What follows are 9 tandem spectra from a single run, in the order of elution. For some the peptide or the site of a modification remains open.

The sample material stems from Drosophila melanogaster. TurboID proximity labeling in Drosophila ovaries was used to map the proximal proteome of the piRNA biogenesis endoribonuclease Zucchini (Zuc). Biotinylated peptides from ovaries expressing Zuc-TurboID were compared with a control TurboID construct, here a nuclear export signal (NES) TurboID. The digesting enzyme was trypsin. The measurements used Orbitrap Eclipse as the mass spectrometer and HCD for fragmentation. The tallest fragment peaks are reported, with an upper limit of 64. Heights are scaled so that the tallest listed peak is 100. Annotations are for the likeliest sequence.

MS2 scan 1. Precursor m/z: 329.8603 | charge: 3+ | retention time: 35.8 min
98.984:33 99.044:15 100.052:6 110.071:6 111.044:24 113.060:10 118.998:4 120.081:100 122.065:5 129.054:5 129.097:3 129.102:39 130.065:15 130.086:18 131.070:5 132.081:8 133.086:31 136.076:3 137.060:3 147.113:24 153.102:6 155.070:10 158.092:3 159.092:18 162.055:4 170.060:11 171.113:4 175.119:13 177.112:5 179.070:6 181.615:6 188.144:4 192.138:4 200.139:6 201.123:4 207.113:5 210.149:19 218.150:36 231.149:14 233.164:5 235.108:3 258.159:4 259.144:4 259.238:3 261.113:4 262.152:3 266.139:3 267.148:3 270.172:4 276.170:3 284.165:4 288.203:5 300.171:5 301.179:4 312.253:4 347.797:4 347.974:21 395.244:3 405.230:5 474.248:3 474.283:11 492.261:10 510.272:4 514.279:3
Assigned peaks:
* 120.081 = imm. F
* 129.102 = y1-H2O
* 130.086 = y1-NH3
* 147.113 = y1
* 200.139 = y2-H2O
* 201.123 = y2-NH3
* 218.150 = y2
* 258.159 = b2-H2O
* 259.144 = b2-NH3
* 276.170 = b2
* 395.244 = a3
* 405.230 = b3-H2O
* 492.261 = b4-H2O
* 510.272 = b4
Putative peptide: KFFSFIAK
ID confidence: 75%

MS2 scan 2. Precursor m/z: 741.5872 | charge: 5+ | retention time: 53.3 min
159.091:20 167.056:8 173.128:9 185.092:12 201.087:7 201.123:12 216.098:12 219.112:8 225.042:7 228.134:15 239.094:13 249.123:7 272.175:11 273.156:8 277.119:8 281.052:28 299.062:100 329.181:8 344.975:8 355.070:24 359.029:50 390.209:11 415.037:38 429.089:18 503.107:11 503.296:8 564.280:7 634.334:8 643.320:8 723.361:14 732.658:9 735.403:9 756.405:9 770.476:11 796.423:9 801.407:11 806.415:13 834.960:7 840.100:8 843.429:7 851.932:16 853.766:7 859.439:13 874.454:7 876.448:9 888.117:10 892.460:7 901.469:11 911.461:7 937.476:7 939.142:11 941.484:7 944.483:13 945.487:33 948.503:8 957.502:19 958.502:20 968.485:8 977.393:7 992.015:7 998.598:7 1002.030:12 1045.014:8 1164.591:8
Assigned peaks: no assignments
Putative peptide: unidentified

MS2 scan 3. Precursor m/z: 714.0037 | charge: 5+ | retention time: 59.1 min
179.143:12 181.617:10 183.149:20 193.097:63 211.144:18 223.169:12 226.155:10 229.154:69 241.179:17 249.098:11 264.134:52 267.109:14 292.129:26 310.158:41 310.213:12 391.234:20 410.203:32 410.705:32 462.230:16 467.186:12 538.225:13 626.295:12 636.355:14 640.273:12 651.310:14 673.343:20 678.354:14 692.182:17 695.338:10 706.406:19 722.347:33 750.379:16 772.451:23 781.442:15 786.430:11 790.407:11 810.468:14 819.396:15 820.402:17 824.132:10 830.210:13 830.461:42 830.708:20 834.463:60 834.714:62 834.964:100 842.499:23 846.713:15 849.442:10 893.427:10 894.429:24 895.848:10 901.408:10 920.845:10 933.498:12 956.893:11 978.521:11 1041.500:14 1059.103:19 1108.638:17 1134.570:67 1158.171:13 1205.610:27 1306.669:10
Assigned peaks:
* 678.354 = b7
* 706.406 = y18³⁺
* 772.451 = y20³⁺
* 842.499 = y22³⁺
* 894.429 = b9
* 1041.500 = b10
* 1059.103 = y18²⁺
* 1108.638 = y19²⁺
* 1158.171 = y20²⁺
Putative peptide: GHVIDGVSEFPLVVSDEVQKVQKTKQAVIFLR
ID confidence: 40%

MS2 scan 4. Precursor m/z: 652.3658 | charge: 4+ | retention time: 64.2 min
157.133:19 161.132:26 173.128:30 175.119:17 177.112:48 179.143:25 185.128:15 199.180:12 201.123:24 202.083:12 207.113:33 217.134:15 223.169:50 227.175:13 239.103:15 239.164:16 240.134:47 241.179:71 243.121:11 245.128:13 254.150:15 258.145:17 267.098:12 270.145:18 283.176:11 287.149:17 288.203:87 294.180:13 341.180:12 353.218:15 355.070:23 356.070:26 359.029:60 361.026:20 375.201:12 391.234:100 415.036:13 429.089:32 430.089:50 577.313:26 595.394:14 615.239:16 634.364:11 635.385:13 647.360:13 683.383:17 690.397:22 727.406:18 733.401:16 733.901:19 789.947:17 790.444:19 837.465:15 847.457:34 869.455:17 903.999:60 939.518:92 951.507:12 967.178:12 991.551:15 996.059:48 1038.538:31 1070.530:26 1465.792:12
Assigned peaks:
* 175.119 = y1
* 240.134 = b3-H2O
* 258.145 = b3
* 288.203 = y2
* 294.180 = y5²⁺
* 647.360 = y11²⁺
* 733.401 = y13²⁺
* 733.901 = y13²⁺+i
* 789.947 = y14²⁺
* 790.444 = y14²⁺+i
* 847.457 = y15²⁺
* 903.999 = y16²⁺
* 939.518 = y17²⁺
* 991.551 = y8
* 996.059 = y18²⁺
* 1465.792 = y13
Putative peptide: GSLASSLLALDLTASSKKEFAIDIR
ID confidence: 99%

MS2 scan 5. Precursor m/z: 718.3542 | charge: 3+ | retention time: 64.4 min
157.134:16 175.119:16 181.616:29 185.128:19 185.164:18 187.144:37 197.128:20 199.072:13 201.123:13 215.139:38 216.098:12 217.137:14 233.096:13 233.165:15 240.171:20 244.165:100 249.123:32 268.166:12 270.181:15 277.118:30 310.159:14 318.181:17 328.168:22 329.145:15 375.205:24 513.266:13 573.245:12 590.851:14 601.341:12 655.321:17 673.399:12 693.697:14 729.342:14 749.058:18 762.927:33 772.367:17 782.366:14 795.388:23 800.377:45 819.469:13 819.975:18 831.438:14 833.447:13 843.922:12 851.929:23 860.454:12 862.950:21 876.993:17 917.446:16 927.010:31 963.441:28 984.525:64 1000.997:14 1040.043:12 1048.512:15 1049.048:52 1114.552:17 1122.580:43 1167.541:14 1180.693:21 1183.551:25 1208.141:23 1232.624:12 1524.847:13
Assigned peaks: no assignments
Putative peptide: no confident match

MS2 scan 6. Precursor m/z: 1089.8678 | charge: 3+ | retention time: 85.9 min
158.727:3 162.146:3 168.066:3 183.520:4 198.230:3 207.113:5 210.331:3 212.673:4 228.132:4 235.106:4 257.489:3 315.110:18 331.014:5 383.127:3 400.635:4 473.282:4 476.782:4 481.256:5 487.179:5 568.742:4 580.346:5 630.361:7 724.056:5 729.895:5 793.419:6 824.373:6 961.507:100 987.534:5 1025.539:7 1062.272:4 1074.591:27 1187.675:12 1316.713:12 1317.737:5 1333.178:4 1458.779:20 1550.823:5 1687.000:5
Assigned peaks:
* 207.113 = FS-CO internal
* 235.106 = FS internal
* 481.256 = y8²⁺
* 487.179 = b5-H2O
* 630.361 = y5
* 793.419 = y6
* 961.507 = y8
* 1074.591 = y9
* 1187.675 = y10
* 1316.713 = y11
* 1550.823 = y13
Putative peptide: ESSNSYIQFSNEIFAYAEILPAYENVLR
ID confidence: 90%

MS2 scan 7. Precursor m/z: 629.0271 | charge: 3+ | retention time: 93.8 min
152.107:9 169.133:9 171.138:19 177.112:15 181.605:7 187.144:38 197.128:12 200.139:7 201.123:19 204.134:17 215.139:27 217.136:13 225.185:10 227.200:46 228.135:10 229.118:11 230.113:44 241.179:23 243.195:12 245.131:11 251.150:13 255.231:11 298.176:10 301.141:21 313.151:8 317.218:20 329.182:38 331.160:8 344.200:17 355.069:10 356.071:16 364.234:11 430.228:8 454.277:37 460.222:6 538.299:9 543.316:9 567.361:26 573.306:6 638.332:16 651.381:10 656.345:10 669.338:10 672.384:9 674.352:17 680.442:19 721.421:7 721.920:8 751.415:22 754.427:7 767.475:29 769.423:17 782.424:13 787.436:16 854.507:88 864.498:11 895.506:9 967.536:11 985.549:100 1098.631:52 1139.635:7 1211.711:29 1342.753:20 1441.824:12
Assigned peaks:
* 187.144 = a2
* 197.128 = b2-H2O
* 200.139 = QV-CO internal
* 201.123 = SI internal
* 204.134 = y2
* 215.139 = b2
* 217.136 = ML-CO internal
* 228.135 = QV internal
* 230.113 = TQ internal
* 245.131 = ML internal
* 251.150 = LH internal
* 298.176 = b3-H2O
* 313.151 = TTQ-H2O internal
* 317.218 = y3
* 329.182 = TQV internal
* 331.160 = TTQ internal
* 344.200 = VML internal
* 364.234 = ILH internal
* 430.228 = TTQV internal
* 454.277 = y4
* 460.222 = TQVM internal
* 543.316 = b5
* 567.361 = y5
* 656.345 = b6-H2O
* 674.352 = b6
* 680.442 = y6
* 721.421 = y13²⁺
* 721.920 = y13²⁺+i
* 767.475 = y7
* 769.423 = b7-H2O
* 787.436 = b7
* 854.507 = y8
* 967.536 = y9-H2O
* 985.549 = y9
* 1098.631 = y10
* 1211.711 = y11
* 1342.753 = y12
* 1441.824 = y13
Putative peptide: LTTQVMLIMSSILHLGK
ID confidence: 99%

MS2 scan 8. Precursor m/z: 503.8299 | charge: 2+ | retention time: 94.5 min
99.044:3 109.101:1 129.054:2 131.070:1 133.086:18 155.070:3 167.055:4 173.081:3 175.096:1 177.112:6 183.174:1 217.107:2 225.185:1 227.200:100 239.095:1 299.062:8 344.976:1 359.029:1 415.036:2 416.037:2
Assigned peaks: no assignments
Putative peptide: unidentified

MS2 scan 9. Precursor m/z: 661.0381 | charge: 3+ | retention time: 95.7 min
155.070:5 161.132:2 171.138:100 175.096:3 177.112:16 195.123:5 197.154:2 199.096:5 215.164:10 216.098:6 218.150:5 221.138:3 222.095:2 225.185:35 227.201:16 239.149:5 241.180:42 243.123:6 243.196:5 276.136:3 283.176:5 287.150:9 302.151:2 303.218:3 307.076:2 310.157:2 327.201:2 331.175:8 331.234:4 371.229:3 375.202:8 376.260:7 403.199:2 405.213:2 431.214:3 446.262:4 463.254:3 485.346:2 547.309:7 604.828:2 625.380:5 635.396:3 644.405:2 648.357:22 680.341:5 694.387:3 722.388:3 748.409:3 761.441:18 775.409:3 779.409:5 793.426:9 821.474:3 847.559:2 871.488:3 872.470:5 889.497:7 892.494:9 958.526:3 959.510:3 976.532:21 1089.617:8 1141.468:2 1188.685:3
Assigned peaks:
* 218.150 = y2
* 276.136 = AFG internal
* 331.234 = y3
* 371.229 = AVLS internal
* 375.202 = FGAV internal
* 405.213 = GIYA internal
* 431.214 = LTTD internal
* 446.262 = y4
* 547.309 = y5
* 648.357 = y6
* 722.388 = b7
* 761.441 = y7
* 775.409 = b8-H2O
* 793.426 = b8
* 871.488 = y8-H2O
* 872.470 = y8-NH3
* 889.497 = y8
* 892.494 = b9
* 958.526 = y9-H2O
* 959.510 = y9-NH3
* 976.532 = y9
* 1089.617 = y10
* 1188.685 = y11
Putative peptide: IGIYAFGAVLSQLTTDIAK
ID confidence: 99%